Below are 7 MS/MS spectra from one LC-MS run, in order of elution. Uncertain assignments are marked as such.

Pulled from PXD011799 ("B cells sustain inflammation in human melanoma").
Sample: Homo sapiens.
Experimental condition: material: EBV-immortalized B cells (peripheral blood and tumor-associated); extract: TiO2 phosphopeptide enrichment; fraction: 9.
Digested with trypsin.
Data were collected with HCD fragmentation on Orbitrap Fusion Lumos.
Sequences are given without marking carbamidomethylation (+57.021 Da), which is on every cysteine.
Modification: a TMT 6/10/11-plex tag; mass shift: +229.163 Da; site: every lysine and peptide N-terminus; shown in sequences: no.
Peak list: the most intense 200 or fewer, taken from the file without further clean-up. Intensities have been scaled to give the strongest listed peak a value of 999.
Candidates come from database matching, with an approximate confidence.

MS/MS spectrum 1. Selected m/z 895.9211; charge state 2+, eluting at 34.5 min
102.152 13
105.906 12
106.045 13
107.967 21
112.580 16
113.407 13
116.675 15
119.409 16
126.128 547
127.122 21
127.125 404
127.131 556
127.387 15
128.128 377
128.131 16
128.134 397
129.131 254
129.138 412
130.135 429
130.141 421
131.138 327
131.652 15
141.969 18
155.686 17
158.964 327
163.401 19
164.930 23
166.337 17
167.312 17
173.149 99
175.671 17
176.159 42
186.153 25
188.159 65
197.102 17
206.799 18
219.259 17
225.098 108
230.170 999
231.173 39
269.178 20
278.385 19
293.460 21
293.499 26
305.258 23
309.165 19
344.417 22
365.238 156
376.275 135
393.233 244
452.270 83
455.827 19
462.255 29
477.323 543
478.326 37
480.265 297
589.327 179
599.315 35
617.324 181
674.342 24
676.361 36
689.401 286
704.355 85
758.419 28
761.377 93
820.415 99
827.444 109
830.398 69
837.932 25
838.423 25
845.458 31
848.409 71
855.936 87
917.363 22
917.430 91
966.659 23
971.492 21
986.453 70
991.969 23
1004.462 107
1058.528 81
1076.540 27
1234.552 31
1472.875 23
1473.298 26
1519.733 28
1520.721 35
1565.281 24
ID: YSHSGSSS(+79.97)PDTK [highly likely]; else YSHSGSS(+79.97)SPDTK [less likely]
The doubt is over which residue is modified.
Modified residues: phosphorylation on S8; Calculated mass: 1789.8290 Da; Precursor neutral mass: 1789.828 Da; Residues whose order the peaks leave open: S7-S8, P9-D10
Labelled peaks for the leading candidate: {"126.128": "reporter", "127.122": "reporter", "127.125": "reporter", "127.131": "reporter", "128.128": "reporter", "128.131": "reporter", "128.134": "reporter", "129.131": "reporter", "129.138": "reporter", "130.135": "reporter", "130.141": "reporter", "131.138": "reporter", "197.102": "int. SH-CO", "225.098": "int. SH", "230.170": "tag ion", "231.173": "tag ion 13C", "365.238": "a1", "376.275": "y1", "393.233": "b1", "452.270": "a2", "462.255": "b2-H2O", "477.323": "y2", "478.326": "y2 13C", "480.265": "b2", "589.327": "a3", "599.315": "b3-H2O", "617.324": "b3", "676.361": "a4", "689.401": "y4", "704.355": "b4", "758.419": "y5-H3PO4", "761.377": "b5", "820.415": "a6", "830.398": "b6-H2O", "845.458": "y6-H3PO4", "848.409": "b6", "917.430": "b7-H2O", "1004.462": "b8-H3PO4", "1076.540": "y9-H3PO4"}

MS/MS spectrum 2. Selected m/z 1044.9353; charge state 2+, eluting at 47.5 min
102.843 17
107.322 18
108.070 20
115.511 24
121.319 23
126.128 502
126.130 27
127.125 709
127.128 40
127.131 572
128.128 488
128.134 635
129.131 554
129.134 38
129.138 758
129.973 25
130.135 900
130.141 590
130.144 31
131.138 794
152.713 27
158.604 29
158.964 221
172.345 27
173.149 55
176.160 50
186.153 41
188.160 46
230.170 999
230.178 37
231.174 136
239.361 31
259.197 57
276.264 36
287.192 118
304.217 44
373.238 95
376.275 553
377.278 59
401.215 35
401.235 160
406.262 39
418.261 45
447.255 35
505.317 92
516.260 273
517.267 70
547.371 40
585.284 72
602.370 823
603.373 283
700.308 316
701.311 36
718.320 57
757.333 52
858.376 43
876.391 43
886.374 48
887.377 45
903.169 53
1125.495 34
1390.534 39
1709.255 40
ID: GNDS(+79.97)DGEGESDDPEK [highly likely]; else GNDSDGEGES(+79.97)DDPEK [less likely]
The doubt is over which residue is modified.
Modified residues: phosphorylation on S4; Calculated mass: 2087.8574 Da; Precursor neutral mass: 2087.856 Da; Residues whose order the peaks leave open: S4-D12
Labelled peaks for the leading candidate: {"126.128": "reporter", "126.130": "reporter", "127.125": "reporter", "127.128": "reporter", "127.131": "reporter", "128.128": "reporter", "128.134": "reporter", "129.131": "reporter", "129.134": "reporter", "129.138": "reporter", "130.135": "reporter", "130.141": "reporter", "130.144": "reporter", "131.138": "reporter", "230.170": "tag ion", "231.174": "tag ion 13C", "259.197": "a1", "287.192": "b1", "373.238": "a2", "376.275": "y1", "377.278": "y1 13C", "401.235": "b2", "505.317": "y2", "516.260": "b3", "517.267": "b3 13C", "585.284": "b4-H3PO4", "602.370": "y3", "603.373": "y3 13C", "700.308": "b5-H3PO4", "701.311": "b5-H3PO4 13C", "757.333": "b6-H3PO4", "886.374": "b7-H3PO4", "887.377": "b7-H3PO4 13C"}

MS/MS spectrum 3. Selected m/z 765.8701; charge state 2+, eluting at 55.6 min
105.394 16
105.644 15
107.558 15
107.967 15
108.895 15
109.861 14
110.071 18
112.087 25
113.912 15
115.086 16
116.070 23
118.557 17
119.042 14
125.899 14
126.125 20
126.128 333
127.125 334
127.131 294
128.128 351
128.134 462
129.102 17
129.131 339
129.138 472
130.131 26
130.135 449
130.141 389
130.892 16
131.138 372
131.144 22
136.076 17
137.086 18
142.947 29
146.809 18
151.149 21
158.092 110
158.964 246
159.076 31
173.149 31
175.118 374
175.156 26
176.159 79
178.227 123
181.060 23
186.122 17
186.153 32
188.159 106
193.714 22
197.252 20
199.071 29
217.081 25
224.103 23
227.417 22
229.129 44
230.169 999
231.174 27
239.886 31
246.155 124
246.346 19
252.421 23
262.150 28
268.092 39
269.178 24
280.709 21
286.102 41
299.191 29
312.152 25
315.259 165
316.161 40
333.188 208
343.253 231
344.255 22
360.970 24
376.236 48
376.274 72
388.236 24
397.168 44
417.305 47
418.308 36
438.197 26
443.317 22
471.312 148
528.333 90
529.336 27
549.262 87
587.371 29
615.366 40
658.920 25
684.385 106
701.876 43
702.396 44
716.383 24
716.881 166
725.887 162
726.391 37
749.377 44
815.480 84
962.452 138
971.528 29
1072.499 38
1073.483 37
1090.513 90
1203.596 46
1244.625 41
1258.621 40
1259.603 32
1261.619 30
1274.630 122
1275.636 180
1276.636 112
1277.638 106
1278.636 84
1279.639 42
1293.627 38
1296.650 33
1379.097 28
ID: LQGSSLS(+79.97)SESAR [highly likely]; else LQGSS(+79.97)LSSESAR [less likely]
The doubt is over which residue is modified.
Modified residues: phosphorylation on S7; Calculated mass: 1529.7290 Da; Precursor neutral mass: 1529.726 Da; Residues whose order the peaks leave open: S8-E9
Labelled peaks for the leading candidate: {"112.087": "Imm-R-NH3", "126.125": "reporter", "126.128": "reporter", "127.125": "reporter", "127.131": "reporter", "128.128": "reporter", "128.134": "reporter", "129.131": "reporter", "129.138": "reporter", "130.131": "reporter", "130.135": "reporter", "130.141": "reporter", "131.138": "reporter", "131.144": "reporter", "158.092": "y1-NH3", "175.118": "y1", "229.129": "y2-NH3", "230.169": "tag ion", "231.174": "tag ion 13C", "246.155": "y2", "315.259": "a1", "316.161": "y3-NH3", "333.188": "y3", "343.253": "b1", "344.255": "b1 13C", "443.317": "a2", "471.312": "b2", "528.333": "b3", "529.336": "b3 13C", "549.262": "y5", "587.371": "a4", "615.366": "b4", "684.385": "b5-H2O", "702.396": "b5", "716.881": "p-H3PO4^2", "815.480": "b6", "962.452": "y10-H3PO4", "971.528": "b8-H3PO4", "1090.513": "y11-H3PO4"}

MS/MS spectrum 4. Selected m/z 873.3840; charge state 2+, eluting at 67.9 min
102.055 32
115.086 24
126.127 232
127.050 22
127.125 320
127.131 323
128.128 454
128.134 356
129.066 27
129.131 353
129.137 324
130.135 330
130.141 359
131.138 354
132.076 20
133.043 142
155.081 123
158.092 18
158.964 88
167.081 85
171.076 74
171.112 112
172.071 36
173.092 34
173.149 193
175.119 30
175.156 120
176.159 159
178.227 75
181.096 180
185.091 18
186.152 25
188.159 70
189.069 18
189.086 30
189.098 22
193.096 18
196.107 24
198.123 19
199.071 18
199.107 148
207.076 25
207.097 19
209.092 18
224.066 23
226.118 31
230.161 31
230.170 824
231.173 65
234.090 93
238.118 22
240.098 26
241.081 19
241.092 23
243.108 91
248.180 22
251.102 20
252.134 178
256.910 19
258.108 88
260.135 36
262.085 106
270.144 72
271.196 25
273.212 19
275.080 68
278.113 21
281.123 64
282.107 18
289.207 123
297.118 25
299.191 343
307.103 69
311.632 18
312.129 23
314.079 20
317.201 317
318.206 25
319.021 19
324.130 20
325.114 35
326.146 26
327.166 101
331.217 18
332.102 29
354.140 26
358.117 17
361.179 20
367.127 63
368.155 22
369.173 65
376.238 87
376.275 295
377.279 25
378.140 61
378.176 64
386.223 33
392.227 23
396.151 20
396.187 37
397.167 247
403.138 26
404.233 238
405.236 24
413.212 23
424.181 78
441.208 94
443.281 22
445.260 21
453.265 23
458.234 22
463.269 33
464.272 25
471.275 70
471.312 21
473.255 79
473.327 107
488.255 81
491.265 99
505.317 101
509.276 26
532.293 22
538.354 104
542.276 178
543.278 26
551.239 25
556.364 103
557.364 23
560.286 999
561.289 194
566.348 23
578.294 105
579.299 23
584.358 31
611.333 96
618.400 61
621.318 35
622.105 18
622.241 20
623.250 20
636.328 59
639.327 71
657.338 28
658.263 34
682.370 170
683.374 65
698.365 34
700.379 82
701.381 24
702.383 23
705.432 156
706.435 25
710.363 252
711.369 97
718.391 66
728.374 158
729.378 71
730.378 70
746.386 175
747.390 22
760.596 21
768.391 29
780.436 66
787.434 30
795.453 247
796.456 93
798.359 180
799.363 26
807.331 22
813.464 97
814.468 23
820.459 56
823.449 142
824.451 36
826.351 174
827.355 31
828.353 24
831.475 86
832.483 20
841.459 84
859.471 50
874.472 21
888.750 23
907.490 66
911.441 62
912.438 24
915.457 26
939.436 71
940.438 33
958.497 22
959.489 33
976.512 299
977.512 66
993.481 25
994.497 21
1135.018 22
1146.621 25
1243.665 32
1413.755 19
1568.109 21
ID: SSSS(+79.97)PALPTAGNCTS [more likely than not]; else SSSSPALPT(+79.97)AGNCTS [less likely]
The doubt is over which residue is modified.
Precursor neutral mass: 1744.753 Da
Labelled peaks for the leading candidate: {"126.127": "reporter", "127.125": "reporter", "127.131": "reporter", "128.128": "reporter", "128.134": "reporter", "129.131": "reporter", "129.137": "reporter", "130.135": "reporter", "130.141": "reporter", "131.138": "reporter", "133.043": "Imm-C(cam)", "189.086": "y2-H2O", "207.097": "y2", "230.170": "tag ion", "231.173": "tag ion 13C", "243.108": "int. AGN", "252.134": "int. PTA-H2O", "270.144": "int. PTA", "289.207": "a1", "317.201": "b1", "318.206": "b1 13C", "327.166": "int. PTAG", "332.102": "int. GNC", "367.127": "y3", "376.238": "a2", "386.223": "b2-H2O", "403.138": "int. AGNC", "404.233": "b2", "405.236": "b2 13C", "441.208": "int. PTAGN", "463.269": "a3", "473.255": "b3-H2O", "491.265": "b3", "560.286": "b4-H3PO4", "561.289": "b4-H3PO4 13C", "657.338": "b5-H3PO4", "658.263": "b4", "728.374": "b6-H3PO4", "729.378": "b6-H3PO4 13C", "798.359": "a6", "799.363": "a6 13C", "807.331": "y8", "826.351": "b6", "827.355": "b6 13C", "828.353": "b6 13C2", "841.459": "b7-H3PO4", "911.441": "a7", "912.438": "a7 13C", "939.436": "b7", "940.438": "b7 13C"}

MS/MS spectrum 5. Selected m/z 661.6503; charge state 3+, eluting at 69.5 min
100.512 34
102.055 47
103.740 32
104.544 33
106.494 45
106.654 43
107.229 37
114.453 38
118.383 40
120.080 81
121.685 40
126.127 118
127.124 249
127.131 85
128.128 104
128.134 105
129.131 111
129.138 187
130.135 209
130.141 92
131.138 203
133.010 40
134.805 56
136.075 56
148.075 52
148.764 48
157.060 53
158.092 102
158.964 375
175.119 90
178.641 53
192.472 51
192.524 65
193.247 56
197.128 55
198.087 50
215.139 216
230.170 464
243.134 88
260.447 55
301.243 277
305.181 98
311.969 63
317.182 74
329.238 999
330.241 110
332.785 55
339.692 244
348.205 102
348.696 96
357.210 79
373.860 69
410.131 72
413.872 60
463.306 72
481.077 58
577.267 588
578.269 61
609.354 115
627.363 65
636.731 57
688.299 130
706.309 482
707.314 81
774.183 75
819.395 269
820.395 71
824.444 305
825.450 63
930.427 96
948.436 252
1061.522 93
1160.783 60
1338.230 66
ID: VPSNS(+79.97)QLEIEGNSSGR [highly likely]; else VPS(+79.97)NSQLEIEGNSSGR [less likely]
The doubt is over which residue is modified.
Modified residues: phosphorylation on S5; Calculated mass: 1981.9309 Da; Precursor neutral mass: 1981.929 Da; Residues whose order the peaks leave open: P2-N4, S5-Q6, G11-G15
Labelled peaks for the leading candidate: {"102.055": "Imm-E", "126.127": "reporter", "127.124": "reporter", "127.131": "reporter", "128.128": "reporter", "128.134": "reporter", "129.131": "reporter", "129.138": "reporter", "130.135": "reporter", "130.141": "reporter", "131.138": "reporter", "158.092": "y1-NH3", "175.119": "y1", "215.139": "int. LE-CO", "230.170": "tag ion", "243.134": "int. LE", "301.243": "a1", "329.238": "b1", "330.241": "b1 13C", "577.267": "y6", "578.269": "y6 13C", "609.354": "b4-H2O", "627.363": "b4", "688.299": "y7-H2O", "706.309": "y7", "707.314": "y7 13C", "819.395": "y8", "820.395": "y8 13C", "824.444": "b6-H3PO4", "825.450": "b6-H3PO4 13C", "930.427": "y9-H2O", "948.436": "y9", "1061.522": "y10"}

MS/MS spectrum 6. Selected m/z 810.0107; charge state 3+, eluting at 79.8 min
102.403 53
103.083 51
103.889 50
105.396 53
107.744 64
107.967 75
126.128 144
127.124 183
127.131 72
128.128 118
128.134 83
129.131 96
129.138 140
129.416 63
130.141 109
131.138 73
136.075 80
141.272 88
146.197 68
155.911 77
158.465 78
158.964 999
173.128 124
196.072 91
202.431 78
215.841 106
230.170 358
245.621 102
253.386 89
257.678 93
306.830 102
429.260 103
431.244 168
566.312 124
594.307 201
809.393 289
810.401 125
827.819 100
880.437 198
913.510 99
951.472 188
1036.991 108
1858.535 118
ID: GGSYSQAACSDSAQGSDVS(+79.97)LTA [less likely]; else GGSYSQAACSDSAQGS(+79.97)DVSLTA [less likely]; else GGSYSQAACSDS(+79.97)AQGSDVSLTA [less likely]; else GGSYSQAACS(+79.97)DSAQGSDVSLTA [less likely]
The doubt is over which residue is modified.
Precursor neutral mass: 2427.010 Da
Labelled peaks for the leading candidate: {"126.128": "reporter", "127.124": "reporter", "127.131": "reporter", "128.128": "reporter", "128.134": "reporter", "129.131": "reporter", "129.138": "reporter", "130.141": "reporter", "131.138": "reporter", "136.075": "Imm-Y", "230.170": "tag ion", "431.244": "b3", "566.312": "a4", "594.307": "b4", "880.437": "b7", "951.472": "b8"}

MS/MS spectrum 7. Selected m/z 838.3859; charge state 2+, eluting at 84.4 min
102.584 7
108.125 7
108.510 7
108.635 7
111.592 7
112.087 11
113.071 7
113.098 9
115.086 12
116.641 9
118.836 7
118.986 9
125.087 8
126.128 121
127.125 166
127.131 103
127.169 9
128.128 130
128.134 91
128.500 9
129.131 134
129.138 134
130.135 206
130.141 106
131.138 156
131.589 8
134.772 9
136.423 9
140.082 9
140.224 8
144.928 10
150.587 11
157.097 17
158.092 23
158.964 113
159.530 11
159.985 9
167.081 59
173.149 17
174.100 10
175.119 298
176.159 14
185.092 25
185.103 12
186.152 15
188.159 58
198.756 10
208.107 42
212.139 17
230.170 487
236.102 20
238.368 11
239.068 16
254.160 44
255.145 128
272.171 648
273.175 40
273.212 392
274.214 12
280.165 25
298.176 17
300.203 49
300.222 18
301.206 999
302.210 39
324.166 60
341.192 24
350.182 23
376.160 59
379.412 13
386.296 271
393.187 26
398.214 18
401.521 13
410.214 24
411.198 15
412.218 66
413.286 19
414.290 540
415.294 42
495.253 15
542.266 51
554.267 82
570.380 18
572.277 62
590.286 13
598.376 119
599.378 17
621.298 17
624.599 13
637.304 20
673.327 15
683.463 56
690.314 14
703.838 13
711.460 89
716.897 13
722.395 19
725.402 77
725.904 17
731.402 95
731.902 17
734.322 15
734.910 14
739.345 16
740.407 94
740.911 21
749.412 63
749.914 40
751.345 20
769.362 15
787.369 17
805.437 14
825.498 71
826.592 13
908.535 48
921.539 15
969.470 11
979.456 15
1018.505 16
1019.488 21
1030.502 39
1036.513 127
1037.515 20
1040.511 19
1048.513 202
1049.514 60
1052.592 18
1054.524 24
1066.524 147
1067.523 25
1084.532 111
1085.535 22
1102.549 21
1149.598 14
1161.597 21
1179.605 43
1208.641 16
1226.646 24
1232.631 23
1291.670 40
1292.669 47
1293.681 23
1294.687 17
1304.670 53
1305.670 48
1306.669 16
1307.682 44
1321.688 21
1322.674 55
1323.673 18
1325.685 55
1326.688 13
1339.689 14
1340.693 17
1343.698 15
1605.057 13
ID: ALPSLNT(+79.97)GSSS(+79.97)PR [highly likely]
Modified residues: phosphorylation on T7 and phosphorylation on S11; Calculated mass: 1674.7582 Da; Precursor neutral mass: 1674.757 Da; Residues whose order the peaks leave open: P3-S4, T7-S11
Labelled peaks: {"112.087": "Imm-R-NH3", "126.128": "reporter", "127.125": "reporter", "127.131": "reporter", "128.128": "reporter", "128.134": "reporter", "129.131": "reporter", "129.138": "reporter", "130.135": "reporter", "130.141": "reporter", "131.138": "reporter", "157.097": "int. PS-CO", "158.092": "y1-NH3", "167.081": "int. PS-H2O", "175.119": "y1", "185.092": "int. PS", "230.170": "tag ion", "254.160": "y2-H2O", "255.145": "y2-NH3", "272.171": "y2", "273.175": "y2 13C", "273.212": "a1", "274.214": "a1 13C", "280.165": "int. LPS-H2O", "298.176": "int. LPS", "301.206": "b1", "302.210": "b1 13C", "341.192": "y3-H3PO4", "386.296": "a2", "412.218": "int. PSLN", "414.290": "b2", "415.294": "b2 13C", "570.380": "a4", "572.277": "y6-H3PO4", "598.376": "b4", "599.378": "b4 13C", "683.463": "a5", "711.460": "b5", "825.498": "b6", "908.535": "b7-H3PO4", "1052.592": "b9-H3PO4"}